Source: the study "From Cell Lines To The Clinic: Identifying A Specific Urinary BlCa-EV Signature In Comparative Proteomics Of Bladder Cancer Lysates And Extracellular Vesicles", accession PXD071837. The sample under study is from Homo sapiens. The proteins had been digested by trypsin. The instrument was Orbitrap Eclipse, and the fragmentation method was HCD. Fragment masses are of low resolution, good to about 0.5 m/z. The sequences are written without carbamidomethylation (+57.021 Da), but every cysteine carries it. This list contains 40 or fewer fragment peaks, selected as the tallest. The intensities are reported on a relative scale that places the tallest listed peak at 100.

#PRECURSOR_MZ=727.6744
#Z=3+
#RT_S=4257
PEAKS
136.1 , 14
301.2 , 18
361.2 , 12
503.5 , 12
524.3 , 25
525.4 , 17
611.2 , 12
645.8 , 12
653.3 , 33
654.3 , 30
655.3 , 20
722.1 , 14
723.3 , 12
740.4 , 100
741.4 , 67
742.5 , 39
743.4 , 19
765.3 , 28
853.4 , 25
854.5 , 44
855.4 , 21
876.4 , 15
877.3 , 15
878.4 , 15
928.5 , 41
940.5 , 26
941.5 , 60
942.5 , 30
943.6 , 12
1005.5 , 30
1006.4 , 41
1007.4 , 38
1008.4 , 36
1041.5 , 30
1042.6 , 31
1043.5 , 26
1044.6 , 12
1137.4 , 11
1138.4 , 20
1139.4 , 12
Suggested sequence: QLVSCSSDGGIAVWNMDVSR
Conf.: uncertain, 60%
Alternative assignments: none of these, uncertain, 40%
Precursor neutral mass: 2180.001 Da
Peak labels: 361.2 y3 | 653.3 y12++ | 853.4 b16++ | 877.3 b8 or y16++ | 1006.4 y8